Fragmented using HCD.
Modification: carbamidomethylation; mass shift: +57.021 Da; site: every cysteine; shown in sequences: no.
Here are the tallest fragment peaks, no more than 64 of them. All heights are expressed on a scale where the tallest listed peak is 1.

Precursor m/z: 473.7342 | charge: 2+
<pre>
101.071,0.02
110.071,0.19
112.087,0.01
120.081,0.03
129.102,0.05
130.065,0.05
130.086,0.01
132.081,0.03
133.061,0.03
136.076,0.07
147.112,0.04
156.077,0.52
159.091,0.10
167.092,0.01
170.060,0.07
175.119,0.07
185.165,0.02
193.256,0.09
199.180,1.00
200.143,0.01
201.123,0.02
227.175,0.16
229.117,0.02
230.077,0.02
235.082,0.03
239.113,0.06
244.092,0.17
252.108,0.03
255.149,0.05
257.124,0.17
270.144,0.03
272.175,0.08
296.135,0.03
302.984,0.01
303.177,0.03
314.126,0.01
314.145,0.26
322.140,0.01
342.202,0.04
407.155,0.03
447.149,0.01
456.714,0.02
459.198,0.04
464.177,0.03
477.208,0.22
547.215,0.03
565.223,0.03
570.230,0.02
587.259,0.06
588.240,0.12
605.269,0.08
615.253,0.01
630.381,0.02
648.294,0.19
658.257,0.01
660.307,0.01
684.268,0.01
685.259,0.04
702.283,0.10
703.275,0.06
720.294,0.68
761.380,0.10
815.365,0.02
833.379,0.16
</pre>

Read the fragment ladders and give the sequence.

Charge 2+ and m/z 473.7342 put the neutral mass of the precursor at 945.454 Da.

y ions: C-terminus first, starting mass water plus a proton (19.018):
y1 156.077: +137.059 = H
y2 257.124: +101.047 = T
y3 314.145: +57.021 = G
y4 477.208: +163.063 = Y
y5 605.269: +128.061 = Q
y6 720.294: +115.025 = D
y7 833.379: +113.085 = L/I
Interval from the last y ion to the full peptide (MH+): 113.08 = L/I

b series, reading in from the N-terminus, initial value a proton (1.007):
b2 227.175: +226.168 = possibly L/I + L/I
b3 342.202: +115.027 = D

Peptide: LIDQYGTH | calculated mass: 945.456 Da. Caveat: nothing in these steps tells L from I.

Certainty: 99%
Fragment assignments: 156.08 y1, 257.12 y2, 314.15 y3, 477.21 y4, 605.27 y5, 720.29 y6, 833.38 y7, 227.18 b2, 342.20 b3, 239.11 y2-H2O, 296.14 y3-H2O, 459.20 y4-H2O, 587.26 y5-H2O, 588.24 y5-NH3, 702.28 y6-H2O, 815.37 y7-H2O, 199.18 a2, 201.12 internal ID-CO, 229.12 internal ID, 244.09 internal DQ, 322.14 internal YGT, 407.16 internal DQY, 464.18 internal DQYG, 101.07 imm(Q), 110.07 imm(H), 136.08 imm(Y)